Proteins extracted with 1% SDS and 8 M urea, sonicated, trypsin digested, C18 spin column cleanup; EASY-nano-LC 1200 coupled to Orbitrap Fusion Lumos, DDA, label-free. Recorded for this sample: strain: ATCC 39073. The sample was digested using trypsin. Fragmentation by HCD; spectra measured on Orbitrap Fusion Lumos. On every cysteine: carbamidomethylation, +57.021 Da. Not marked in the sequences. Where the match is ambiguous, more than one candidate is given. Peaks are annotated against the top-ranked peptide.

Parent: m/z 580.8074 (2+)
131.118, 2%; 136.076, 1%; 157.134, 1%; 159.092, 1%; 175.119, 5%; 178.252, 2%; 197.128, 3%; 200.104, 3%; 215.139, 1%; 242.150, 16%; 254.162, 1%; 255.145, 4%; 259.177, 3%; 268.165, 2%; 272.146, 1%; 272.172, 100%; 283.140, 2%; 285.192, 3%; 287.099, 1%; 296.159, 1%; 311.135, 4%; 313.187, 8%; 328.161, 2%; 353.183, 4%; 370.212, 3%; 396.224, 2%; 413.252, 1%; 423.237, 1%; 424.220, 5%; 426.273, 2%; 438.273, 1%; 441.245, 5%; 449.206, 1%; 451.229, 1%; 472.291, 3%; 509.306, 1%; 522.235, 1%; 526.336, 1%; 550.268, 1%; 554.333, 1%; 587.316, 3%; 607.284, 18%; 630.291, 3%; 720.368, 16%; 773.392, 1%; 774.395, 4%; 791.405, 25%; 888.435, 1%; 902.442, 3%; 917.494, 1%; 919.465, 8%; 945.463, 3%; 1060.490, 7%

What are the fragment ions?
* 175.119 = y1 +R
* 272.172 = y2 +P
* 550.268 = y4 +YD
* 607.284 = y5 +G
* 720.368 = y6 +L
* 791.405 = y7 +A
* 919.465 = y8 +Q
* 242.150 = b3 +GAL
* 370.212 = b4 +Q
* 441.245 = b5 +A
* 554.333 = b6 +L
* 254.162 = y2-H2O
* 255.145 = y2-NH3
* 773.392 = y7-H2O
* 902.442 = y8-NH3
* 451.229 = y8-H2O^2
* 353.183 = b4-NH3
* 423.237 = b5-H2O
* 424.220 = b5-NH3
* 413.252 = a5
* 526.336 = a6
* 200.104 = int QA
* 313.187 = int ALQ
* 426.273 = int LQAL
* 449.206 = int LGYD
* 136.076 = Imm-Y

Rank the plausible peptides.
1. GALQALGYDPR - 99%

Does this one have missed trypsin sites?
Zero.

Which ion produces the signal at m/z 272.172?
The annotation at m/z 272.172 is y2, which stands for the last 2 residues (PR), charge 1+.

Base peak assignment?
m/z 272.172 is assigned as y2, that is, the last 2 residues (PR), charge 1+.